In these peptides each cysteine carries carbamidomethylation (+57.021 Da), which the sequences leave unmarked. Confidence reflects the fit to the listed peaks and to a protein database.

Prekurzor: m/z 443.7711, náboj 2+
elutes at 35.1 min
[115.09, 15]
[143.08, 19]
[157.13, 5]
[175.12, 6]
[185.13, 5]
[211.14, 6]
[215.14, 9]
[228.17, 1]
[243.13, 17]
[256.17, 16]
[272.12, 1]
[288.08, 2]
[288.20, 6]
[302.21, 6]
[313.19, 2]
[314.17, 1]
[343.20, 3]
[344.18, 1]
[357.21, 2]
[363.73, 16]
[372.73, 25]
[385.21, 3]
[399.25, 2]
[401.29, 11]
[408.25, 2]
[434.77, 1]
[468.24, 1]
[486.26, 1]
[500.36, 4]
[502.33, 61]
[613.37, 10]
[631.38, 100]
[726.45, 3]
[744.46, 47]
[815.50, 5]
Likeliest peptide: AAIETLIR
Assignment confidence: firm
PTMs: none
Elemental formula: C39H71N11O12
Theoretical neutral mass: 885.5284 Da
Intensity explained: 94%
Cleavages seen: 7 of 7
Observed mass: 885.528 Da
Order not fixed by the main ion series: none
Marked peaks:
ion	m/z
a2	115.09
b2	143.08
int(AI-CO)	157.13
y1	175.12
int(AI)	185.13
int(TL)	215.14
a3	228.17
int(IE)	243.13
b3	256.17
y2	288.20
int(AIE)	314.17
int(IET)	344.18
a4	357.21
y6-H2O++	363.73
y6++	372.73
b4	385.21
y7-H2O++	399.25
y3	401.29
y7++	408.25
prec-H2O++	434.77
b5-H2O	468.24
b5	486.26
y4	502.33
y5-H2O	613.37
y5	631.38
y6-H2O	726.45
y6	744.46
y7	815.50

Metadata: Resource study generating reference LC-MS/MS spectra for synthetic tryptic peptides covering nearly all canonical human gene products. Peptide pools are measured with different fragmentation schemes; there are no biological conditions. Conditions of this sample: run type: standard. The method of fragmentation was HCD. The sample consists of synthetic peptides.